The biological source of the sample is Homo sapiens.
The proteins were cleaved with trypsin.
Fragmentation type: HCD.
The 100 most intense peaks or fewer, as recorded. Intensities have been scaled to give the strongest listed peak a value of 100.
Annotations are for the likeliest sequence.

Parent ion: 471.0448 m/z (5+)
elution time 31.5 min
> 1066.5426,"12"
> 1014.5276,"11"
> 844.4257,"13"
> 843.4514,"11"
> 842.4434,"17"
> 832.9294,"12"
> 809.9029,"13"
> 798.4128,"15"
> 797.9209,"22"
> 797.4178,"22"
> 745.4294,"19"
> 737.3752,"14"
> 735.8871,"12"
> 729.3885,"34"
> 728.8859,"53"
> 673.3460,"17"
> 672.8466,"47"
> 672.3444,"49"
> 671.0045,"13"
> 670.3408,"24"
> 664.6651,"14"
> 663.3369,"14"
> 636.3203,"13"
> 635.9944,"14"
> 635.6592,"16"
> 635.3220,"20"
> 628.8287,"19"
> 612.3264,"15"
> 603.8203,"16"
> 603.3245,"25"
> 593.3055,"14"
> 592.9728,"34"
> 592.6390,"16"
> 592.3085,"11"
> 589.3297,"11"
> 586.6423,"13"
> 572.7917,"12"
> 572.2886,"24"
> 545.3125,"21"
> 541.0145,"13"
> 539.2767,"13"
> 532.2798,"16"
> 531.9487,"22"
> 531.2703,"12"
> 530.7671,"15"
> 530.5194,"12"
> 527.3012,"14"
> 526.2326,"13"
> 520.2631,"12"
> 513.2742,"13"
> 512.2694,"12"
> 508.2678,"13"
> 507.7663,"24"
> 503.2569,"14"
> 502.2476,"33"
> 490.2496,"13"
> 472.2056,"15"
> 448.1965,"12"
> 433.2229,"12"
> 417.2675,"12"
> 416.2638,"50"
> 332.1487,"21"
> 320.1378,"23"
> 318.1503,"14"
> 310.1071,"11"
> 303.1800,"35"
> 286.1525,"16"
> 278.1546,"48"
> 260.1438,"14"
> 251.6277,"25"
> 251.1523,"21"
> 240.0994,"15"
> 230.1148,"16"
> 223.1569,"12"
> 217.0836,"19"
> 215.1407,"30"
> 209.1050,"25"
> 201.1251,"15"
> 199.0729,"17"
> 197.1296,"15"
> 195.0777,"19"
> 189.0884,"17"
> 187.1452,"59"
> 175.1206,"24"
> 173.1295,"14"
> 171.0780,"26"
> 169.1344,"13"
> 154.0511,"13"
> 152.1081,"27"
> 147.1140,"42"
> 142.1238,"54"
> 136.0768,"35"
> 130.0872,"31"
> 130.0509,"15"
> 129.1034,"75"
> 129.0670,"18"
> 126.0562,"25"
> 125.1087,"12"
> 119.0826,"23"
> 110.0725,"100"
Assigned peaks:
* 110.07 = imm(H)
* 129.10 = y(1)-H2O
* 130.09 = y(1)-NH3
* 147.11 = y(1)
* 187.15 = a(2)
* 197.13 = b(2)-H2O
* 215.14 = b(2)
* 251.63 = y(4)^2
* 260.14 = y(2)-H2O
* 278.15 = y(2)
* 502.25 = y(4)
* 507.77 = y(8)^2
* 508.27 = y(8)^2+i
* 527.30 = ELQR internal
* 531.95 = y(13)^3
* 532.28 = y(13)^3+i
* 539.28 = b(10)-H2O^2
* 572.29 = y(9)^2
* 572.79 = y(9)^2+i
* 628.83 = y(10)^2
* 663.34 = y(11)-H2O^2
* 670.34 = y(17)^3
* 672.34 = y(11)^2
* 672.85 = y(11)^2+i
* 673.35 = y(11)^2+2i
* 728.89 = y(12)^2
* 729.39 = y(12)^2+i
* 797.42 = y(13)^2
* 797.92 = y(13)^2+i
* 832.93 = y(14)^2
* 1014.53 = y(8)
Proposed peptides:
- LTQSEQAHLSLELQRDSHMK (99%)
Formula: C98H163N31O34S; Calculated monoisotopic mass: 2350.1699 Da; Explained intensity: 43%; Protein match: Nuclear receptor-binding factor 2 (NRBF2, Q96F24); Organism: Homo sapiens; Neutral mass: 2350.188 Da; Order not shown by the fragments: L1-T2, S4-Q6, L13-D16, S17-H18